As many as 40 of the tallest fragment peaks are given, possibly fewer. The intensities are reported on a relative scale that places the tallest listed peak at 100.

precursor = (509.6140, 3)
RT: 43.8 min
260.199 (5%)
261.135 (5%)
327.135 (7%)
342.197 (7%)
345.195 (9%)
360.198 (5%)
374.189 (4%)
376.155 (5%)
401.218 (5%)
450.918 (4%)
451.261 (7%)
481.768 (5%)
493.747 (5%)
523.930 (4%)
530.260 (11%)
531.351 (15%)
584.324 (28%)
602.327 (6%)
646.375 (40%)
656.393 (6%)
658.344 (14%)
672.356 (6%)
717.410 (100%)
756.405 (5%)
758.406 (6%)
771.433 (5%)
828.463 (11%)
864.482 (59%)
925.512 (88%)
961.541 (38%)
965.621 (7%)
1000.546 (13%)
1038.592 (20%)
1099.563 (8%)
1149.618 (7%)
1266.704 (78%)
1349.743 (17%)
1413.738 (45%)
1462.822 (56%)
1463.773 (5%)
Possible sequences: {"IM[+15.9949]VELPGIKEPER": 0.99}
Monoisotopic mass: 1525.8174 Da; Precursor error: +1.8 ppm; Share of listed intensity explained: 45%; Cleavages seen: 10 of 12; Measured neutral mass: 1525.820 Da; Residues whose order the peaks leave open: P11-R13
Identified fragments: 401.22 is y3; 530.26 is y4; 658.34 is y5; 771.43 is y6; 828.46 is y7; 925.51 is y8; 1038.59 is y9; 584.32 is y10^2; 1266.70 is y11; 1413.74 is y12; 360.20 is b3; 602.33 is b5; 756.41 is b7; 1149.62 is y10-18; 1349.74 is y12-64; 376.16 is int. M[+15.9949]VE

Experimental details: The digesting enzyme was trypsin. These spectra were measured on timsTOF Pro.